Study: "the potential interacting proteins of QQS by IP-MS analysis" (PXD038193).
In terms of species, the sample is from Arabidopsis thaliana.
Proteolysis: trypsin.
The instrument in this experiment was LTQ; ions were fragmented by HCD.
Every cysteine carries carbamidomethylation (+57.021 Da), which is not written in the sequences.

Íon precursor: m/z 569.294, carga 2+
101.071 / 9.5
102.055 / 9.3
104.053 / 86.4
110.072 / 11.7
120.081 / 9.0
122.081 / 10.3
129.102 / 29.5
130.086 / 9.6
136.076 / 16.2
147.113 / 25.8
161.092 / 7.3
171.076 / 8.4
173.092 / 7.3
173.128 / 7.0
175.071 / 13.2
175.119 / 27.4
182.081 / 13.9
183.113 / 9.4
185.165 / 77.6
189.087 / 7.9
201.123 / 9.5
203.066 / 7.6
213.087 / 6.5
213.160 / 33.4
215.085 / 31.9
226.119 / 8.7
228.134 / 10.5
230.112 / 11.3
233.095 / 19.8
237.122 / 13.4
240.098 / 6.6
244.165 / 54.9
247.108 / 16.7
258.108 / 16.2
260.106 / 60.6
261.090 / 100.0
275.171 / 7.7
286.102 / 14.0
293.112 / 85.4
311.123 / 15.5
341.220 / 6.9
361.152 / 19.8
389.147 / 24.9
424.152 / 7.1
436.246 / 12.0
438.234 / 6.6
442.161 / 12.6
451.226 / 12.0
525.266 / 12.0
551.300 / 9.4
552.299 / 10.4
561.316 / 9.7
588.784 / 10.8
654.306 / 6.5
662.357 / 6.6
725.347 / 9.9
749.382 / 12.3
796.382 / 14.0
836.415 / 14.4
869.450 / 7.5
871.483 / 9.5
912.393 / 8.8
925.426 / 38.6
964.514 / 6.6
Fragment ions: 147.11 [y1 +K]; 275.17 [y2 +Q]; 438.23 [y3 +Y]; 525.27 [y4 +S]; 654.31 [y5 +E]; 725.35 [y6 +A]; 796.38 [y7 +A]; 925.43 [y8 +E]; 213.16 [b2 +LV]; 129.10 [y1-H2O]; 130.09 [y1-NH3]; 185.17 [a2]; 101.07 [immonium Q]; 102.06 [immonium E]; 136.08 [immonium Y]
Candidate: LVEAAESYQK
Reliability: 99%
Other contenders: none in contention
Modifications: none
Intensity explained: 25%
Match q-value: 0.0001
Precursor neutral mass: 1136.573 Da
Order not fixed by the main ion series: L1-V2